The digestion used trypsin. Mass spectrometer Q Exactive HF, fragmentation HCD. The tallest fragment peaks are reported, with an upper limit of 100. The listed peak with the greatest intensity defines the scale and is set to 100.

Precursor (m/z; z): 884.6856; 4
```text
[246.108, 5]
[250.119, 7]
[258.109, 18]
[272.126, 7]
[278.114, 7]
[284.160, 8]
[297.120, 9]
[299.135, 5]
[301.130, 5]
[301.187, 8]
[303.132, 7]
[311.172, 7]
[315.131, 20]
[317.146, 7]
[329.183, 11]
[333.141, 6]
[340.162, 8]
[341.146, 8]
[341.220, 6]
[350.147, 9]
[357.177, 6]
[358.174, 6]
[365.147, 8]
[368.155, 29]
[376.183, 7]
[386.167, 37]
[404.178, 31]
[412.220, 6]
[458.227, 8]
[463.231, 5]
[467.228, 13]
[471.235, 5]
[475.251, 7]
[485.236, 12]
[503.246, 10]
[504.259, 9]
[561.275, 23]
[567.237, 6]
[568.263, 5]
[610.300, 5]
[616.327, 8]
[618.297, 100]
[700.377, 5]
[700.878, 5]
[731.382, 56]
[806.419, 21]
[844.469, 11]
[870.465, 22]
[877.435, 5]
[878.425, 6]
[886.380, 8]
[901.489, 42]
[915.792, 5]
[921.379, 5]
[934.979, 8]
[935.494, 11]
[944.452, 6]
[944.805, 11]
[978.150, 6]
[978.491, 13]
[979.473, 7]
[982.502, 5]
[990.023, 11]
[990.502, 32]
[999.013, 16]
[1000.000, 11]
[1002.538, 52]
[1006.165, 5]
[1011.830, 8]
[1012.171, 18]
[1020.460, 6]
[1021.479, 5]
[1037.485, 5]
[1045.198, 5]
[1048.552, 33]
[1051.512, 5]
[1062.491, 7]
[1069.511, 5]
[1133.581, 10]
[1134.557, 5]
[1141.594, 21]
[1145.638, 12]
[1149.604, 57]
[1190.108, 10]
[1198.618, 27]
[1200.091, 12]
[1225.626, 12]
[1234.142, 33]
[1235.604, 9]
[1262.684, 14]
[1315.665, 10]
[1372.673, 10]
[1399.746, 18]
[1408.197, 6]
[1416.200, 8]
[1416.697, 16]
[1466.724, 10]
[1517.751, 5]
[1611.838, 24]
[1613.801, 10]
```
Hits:
- SSTGAVTTSNYANWVQEKPDHLFTGLIGGTNNR 99%
Elemental formula: C153H235N45O52
Mass error: +0.1 ppm
Intensity explained: 76%
Cleavages seen: 26 of 32
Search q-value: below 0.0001
Measured neutral mass: 3534.713 Da
Peak labels:
ion	m/z
internal STG	246.108
internal NY-28	250.119
b(3)-18	258.109
internal NY	278.114
internal NW	301.130
internal TSN	303.132
b(4)-18	315.131
internal STGA	317.146
internal TGAV	329.183
b(4)	333.141
internal GLIG	341.220
internal PDH	350.147
internal VQE	357.177
internal SNY	365.147
a(5)	376.183
b(5)-18	386.167
b(5)	404.178
internal PDHL	463.231
internal ANWV	471.235
a(6)	475.251
b(6)-18	485.236
b(6)	503.246
y(4)	504.259
y(5)	561.275
internal PDHLF	610.300
y(6)	618.297
y(13)(2+)	700.377
y(13)(2+) 13C	700.878
y(7)	731.382
y(15)(2+)	806.419
y(8)	844.469
y(16)(2+)	870.465
y(23)(3+)	877.435
y(9)	901.489
y(17)(2+)	934.979
y(26)(3+)	978.150
y(26)(3+) 13C	978.491
y(18)-18(2+)	990.023
y(18)-17(2+)	990.502
y(18)(2+)	999.013
y(10)	1002.538
y(27)(3+)	1011.830
y(27)(3+) 13C	1012.171
b(30)(3+)	1045.198
y(19)(2+)	1048.552
y(20)(2+)	1141.594
y(11)	1149.604
y(21)-17(2+)	1190.108
y(21)(2+)	1198.618
y(22)-17(2+)	1225.626
y(22)(2+)	1234.142
y(12)	1262.684
y(23)(2+)	1315.665
y(24)(2+)	1372.673
y(13)	1399.746
y(25)(2+)	1416.200
y(25)(2+) 13C	1416.697
y(26)(2+)	1466.724
y(15)	1611.838